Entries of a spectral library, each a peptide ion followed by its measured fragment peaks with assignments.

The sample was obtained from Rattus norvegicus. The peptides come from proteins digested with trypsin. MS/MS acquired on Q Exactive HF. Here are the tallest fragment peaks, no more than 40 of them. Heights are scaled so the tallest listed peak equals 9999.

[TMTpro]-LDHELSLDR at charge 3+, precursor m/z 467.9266
110.071 <9999> (imm. H)
116.071 <261>
158.092 <377> (y1-NH3)
173.128 <368> (internal LS-CO)
175.119 <3227> (y1)
201.123 <347> (internal LS)
225.098 <295> (internal DH-CO)
236.066 <266>
253.093 <292> (internal DH)
267.109 <330> (internal HE)
273.119 <837> (y2-NH3)
290.146 <327> (y2)
305.214 <399> (cleaved tag)
316.150 <229> (internal SLD)
390.304 <222> (a1)
403.230 <455> (y3)
418.298 <831> (b1)
435.325 <268>
473.235 <273> (y4-NH3)
490.262 <2719> (y4)
532.322 <413>
533.325 <9052> (b2)
585.335 <242> (y5-H2O)
603.346 <5092> (y5)
624.381 <554>
642.389 <1571> (a3)
652.373 <829> (b3-H2O)
670.384 <3935> (b3)
714.378 <877> (y6-H2O)
732.388 <3603> (y6)
771.432 <615> (a4)
781.416 <234> (b4-H2O)
799.427 <1752> (b4)
833.424 <270>
869.447 <1345> (y7)
966.460 <276> (y8-H2O)
981.528 <612> (b6-H2O)
984.474 <1000> (y8)
1383.755 <242>
1401.762 <240> (prec)
Probability correct: 99%

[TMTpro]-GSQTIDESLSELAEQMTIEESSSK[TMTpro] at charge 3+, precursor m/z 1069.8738
138.055 <1001>
230.170 <1010>
314.098 <1219>
330.166 <1191> (internal TID)
343.143 <1196>
451.320 <5678> (y1)
538.352 <5000> (y2)
577.326 <1583> (b3)
583.305 <1153>
625.384 <4543> (y3)
678.374 <3684> (b4)
712.416 <6650> (y4)
773.447 <1737> (b5-H2O)
779.429 <1974>
791.458 <9306> (b5)
841.458 <5595> (y5)
906.484 <6152> (b6)
952.492 <1708> (y6-H2O)
965.523 <1041>
970.501 <9999> (y6)
1035.527 <8661> (b7)
1083.585 <3884> (y7)
1104.549 <8061> (b8-H2O)
1122.560 <8476> (b8)
1184.633 <5253> (y8)
1207.651 <1008> (a9)
1217.633 <8363> (b9-H2O)
1235.644 <6762> (b9)
1286.654 <1099>
1304.665 <5258> (b10-H2O)
1315.674 <2644> (y9)
1322.677 <4951> (b10)
1433.708 <5073> (b11-H2O)
1443.731 <1028> (y10)
1451.718 <5253> (b11)
1564.802 <6093> (b12)
1572.774 <1160> (y11)
1635.840 <3737> (b13)
1764.882 <1739> (b14)
2022.977 <1352>
Probability correct: 99%

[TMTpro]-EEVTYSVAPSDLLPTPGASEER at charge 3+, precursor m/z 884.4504
136.076 <1174> (imm. Y)
230.170 <515>
282.109 <466> (internal PSD-H2O)
300.119 <1931> (internal PSD)
334.140 <598>
371.156 <421> (internal APSD)
385.208 <651>
413.203 <1071> (internal PSDL)
451.320 <931>
563.300 <675> (b2)
566.347 <612>
662.368 <1942> (b3)
679.431 <475>
745.347 <2541> (y7)
745.405 <1293> (b4-H2O)
763.416 <2202> (b4)
792.442 <1975>
865.511 <635>
908.468 <862> (b5-H2O)
925.430 <561> (y9-H2O)
926.480 <995> (b5)
943.448 <9999> (y9)
966.558 <682>
995.500 <3728> (y19++)
1013.511 <2304> (b6)
1056.532 <1276> (y10)
1094.569 <2046> (b7-H2O)
1112.580 <1132> (b7)
1169.617 <748> (y11)
1183.617 <3374> (b8)
1468.728 <2683> (y14)
1539.766 <409> (y15)
1571.856 <639>
1585.885 <615>
1684.939 <433>
1702.932 <830>
1785.992 <735>
1859.056 <1965>
2494.372 <2025>
2650.491 <2156>
Probability correct: 99%

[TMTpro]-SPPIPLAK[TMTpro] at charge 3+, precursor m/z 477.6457
183.149 <4980> (internal PI-CO)
195.113 <171> (internal PP)
211.144 <1847> (internal PI)
222.150 <234>
230.170 <562>
231.156 <2629>
233.180 <207>
236.148 <934>
245.153 <1127>
248.194 <169>
280.202 <401>
282.181 <396> (internal PLA)
305.214 <718> (cleaved tag)
308.197 <290> (internal PPI)
362.238 <177>
364.251 <574> (a1)
374.236 <2165>
384.751 <363>
388.288 <215>
391.243 <468>
392.246 <9999> (b1)
427.299 <1870>
450.316 <166>
451.320 <3352> (y1)
459.288 <281>
471.288 <695> (b2-H2O)
489.299 <591> (b2)
521.354 <377>
522.357 <8857> (y2)
558.357 <529> (a3)
586.352 <694> (b3)
634.439 <163>
635.441 <3867> (y3)
671.441 <2403> (a4)
698.434 <178>
699.436 <4233> (b4)
731.494 <153>
732.494 <5234> (y4)
796.488 <376> (b5)
881.577 <177>
Probability correct: 99%

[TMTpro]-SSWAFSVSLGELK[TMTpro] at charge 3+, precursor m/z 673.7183
110.071 <807>
120.081 <5419> (imm. F)
159.092 <378> (imm. W)
159.113 <495>
173.128 <671>
217.097 <567>
230.170 <432>
256.129 <1249>
288.134 <529>
305.214 <542> (cleaved tag)
451.320 <5429> (y1)
479.278 <712> (b2)
557.300 <914>
564.404 <3032> (y2)
602.347 <412>
607.337 <728>
609.389 <463>
637.363 <548> (a3)
665.358 <3296> (b3)
670.384 <382>
690.359 <651>
693.447 <1382> (y3)
708.400 <383> (a4)
732.458 <373> (y4-H2O)
736.395 <9999> (b4)
750.468 <5903> (y4)
760.451 <389>
803.444 <437>
805.414 <383>
855.468 <590> (a5)
863.552 <765> (y5)
883.463 <4470> (b5)
950.584 <1277> (y6)
952.485 <4917> (b6-H2O)
970.495 <3120> (b6)
1051.554 <992> (b7-H2O)
1138.585 <2058> (b8-H2O)
1156.595 <915> (b8)
1530.790 <371>
1601.828 <381>
Probability correct: 99%